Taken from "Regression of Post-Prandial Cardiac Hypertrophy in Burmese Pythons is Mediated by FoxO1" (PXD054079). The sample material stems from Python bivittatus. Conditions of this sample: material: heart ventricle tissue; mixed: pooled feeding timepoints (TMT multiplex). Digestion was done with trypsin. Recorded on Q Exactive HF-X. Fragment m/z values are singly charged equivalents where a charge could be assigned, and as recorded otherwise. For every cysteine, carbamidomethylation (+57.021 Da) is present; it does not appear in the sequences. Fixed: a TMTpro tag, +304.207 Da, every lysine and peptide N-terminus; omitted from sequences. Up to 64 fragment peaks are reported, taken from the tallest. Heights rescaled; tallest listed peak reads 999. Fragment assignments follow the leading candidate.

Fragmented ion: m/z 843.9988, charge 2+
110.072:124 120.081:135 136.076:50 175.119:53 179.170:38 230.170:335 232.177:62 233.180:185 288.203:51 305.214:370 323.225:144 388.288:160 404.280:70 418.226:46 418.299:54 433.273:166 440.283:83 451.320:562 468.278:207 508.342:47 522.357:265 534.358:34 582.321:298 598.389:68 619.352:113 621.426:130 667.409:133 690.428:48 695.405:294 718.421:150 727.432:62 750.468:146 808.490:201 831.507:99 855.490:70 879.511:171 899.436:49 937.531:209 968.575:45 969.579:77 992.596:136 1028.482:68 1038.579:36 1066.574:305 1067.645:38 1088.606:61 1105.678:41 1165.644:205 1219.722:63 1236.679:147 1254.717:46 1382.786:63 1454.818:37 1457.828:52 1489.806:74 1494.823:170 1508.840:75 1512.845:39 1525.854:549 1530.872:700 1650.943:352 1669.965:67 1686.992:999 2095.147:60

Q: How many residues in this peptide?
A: Its length is 9 residues.

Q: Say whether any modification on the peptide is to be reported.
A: None.

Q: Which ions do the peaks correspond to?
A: 451.320 -> y1 +K | 522.357 -> y2 +A | 621.426 -> y3 +V | 750.468 -> y4 +E | 879.511 -> y5 +E | 992.596 -> y6 +L | 1105.678 -> y7 +I | 1219.722 -> y8 +N | 468.278 -> b1 +Y | 582.321 -> b2 +N | 695.405 -> b3 +I | 808.490 -> b4 +L | 937.531 -> b5 +E | 1066.574 -> b6 +E | 1165.644 -> b7 +V | 1236.679 -> b8 +A | 440.283 -> a1 | 667.409 -> a3 | 1038.579 -> a6 | 1686.992 -> precursor | 136.076 -> imm(Y) | 305.214 -> whole tag

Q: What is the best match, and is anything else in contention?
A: YNILEEVAK
Certainty: very high, 99%

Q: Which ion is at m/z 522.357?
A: The ion at m/z 522.357 is y2, corresponding to the last 2 residues (AK), charge 1+.

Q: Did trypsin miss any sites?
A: Count: 0.

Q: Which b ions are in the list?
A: b1, b2, b3, b4, b5, b6, b7 and b8.